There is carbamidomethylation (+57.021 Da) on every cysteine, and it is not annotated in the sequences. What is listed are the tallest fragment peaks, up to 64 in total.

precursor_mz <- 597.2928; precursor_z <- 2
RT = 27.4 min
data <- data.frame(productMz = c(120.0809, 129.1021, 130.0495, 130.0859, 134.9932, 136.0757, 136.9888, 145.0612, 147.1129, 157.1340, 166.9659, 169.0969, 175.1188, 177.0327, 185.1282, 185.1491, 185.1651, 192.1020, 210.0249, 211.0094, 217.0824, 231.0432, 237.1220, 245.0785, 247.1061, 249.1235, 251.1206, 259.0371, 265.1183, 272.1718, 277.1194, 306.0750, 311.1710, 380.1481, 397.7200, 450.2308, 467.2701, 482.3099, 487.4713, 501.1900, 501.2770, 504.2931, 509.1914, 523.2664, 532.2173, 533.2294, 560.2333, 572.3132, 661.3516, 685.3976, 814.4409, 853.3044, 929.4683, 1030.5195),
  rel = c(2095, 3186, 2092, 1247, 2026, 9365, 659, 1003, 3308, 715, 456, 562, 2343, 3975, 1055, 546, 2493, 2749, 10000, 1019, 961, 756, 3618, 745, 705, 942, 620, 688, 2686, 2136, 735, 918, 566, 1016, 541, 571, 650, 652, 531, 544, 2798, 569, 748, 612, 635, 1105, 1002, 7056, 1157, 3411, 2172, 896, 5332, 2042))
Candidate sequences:
1) YTDELATQPR: 0.99
PTMs: none
Matched intensity: 48%
Taxon: Homo sapiens
Neutral mass: 1192.571 Da
Labelled peaks:
  175.12 y(1) +R
  272.17 y(2) +P
  501.28 y(4) +TQ
  572.31 y(5) +A
  685.40 y(6) +L
  814.44 y(7) +E
  929.47 y(8) +D
  1030.52 y(9) +T
  265.12 b(2) +YT
  380.15 b(3) +D
  509.19 b(4) +E
  247.11 b(2)-H2O
  237.12 a(2)
  157.13 internal-LA-CO
  185.13 internal-LA
  217.08 internal-TD
  245.08 internal-DE
  136.08 Imm-Y

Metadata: Organism of origin: Homo sapiens. Sample details: strain: HEK293; material: cells; method: affinity purification LC-MS/MS, Q Exactive. Protein digestion was performed with trypsin. Fragmented by HCD.